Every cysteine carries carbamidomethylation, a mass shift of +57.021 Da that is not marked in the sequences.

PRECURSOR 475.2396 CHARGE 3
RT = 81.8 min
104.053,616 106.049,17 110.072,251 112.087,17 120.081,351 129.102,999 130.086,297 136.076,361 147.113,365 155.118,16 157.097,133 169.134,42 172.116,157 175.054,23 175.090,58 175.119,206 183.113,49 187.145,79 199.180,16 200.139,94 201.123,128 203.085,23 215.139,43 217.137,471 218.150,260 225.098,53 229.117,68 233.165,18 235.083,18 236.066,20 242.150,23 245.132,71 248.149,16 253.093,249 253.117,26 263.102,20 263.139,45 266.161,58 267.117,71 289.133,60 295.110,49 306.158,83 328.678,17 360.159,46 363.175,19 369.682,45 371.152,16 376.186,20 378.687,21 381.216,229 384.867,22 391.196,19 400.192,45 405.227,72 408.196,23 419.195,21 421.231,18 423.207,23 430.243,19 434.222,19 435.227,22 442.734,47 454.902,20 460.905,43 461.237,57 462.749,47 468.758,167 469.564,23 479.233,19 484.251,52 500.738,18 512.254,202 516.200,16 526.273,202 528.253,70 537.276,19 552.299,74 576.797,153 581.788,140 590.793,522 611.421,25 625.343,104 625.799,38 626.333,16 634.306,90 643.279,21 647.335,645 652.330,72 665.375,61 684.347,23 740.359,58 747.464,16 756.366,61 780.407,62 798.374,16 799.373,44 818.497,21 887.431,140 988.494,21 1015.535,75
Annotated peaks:
147.113  y1+
218.150  y2+
381.216  y3+
512.254  y4+
625.343  y5+
740.359  y6+
887.431  y7+
1015.535  y8+
576.797  y9++
384.867  y9+++
634.306  y10++
423.207  y10+++
157.097  b1+
537.276  b4+
684.347  b5+
799.373  b6+
400.192  b6++
130.086  y1-NH3+
200.139  y2-H2O+
201.123  y2-NH3+
625.799  y10-NH3++
129.102  a1+
469.564  parent-NH3+++
217.137  internal-LM-CO
225.098  internal-DH-CO
229.117  internal-DL
245.132  internal-LM
253.093  internal-DH
263.102  internal-FD
266.161  internal-HK
267.117  internal-MY-CO
295.110  internal-MY
360.159  internal-DLM
376.186  internal-FDL
391.196  internal-KFD
408.196  internal-LMY
479.233  internal-LMYA
528.253  internal-DHKF
104.053  M immonium
110.072  H immonium
120.081  F immonium
136.076  Y immonium
Peptide: (+43.01)-LDHKFDLMYAK
Posterior probability: 85%
Modifications: carbamylation on the N-terminus | Chemical formula: C65H98N16O18S | Mass error: +0.3 ppm | Share of listed intensity explained: 63% | Bonds covered: 10 of 10 | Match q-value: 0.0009 | Order not shown by the fragments: none

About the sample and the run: The analysed material came from Homo sapiens. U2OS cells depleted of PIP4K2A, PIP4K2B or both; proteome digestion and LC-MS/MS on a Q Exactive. Peptides were produced with trypsin as the protease. Instrument = Q Exactive.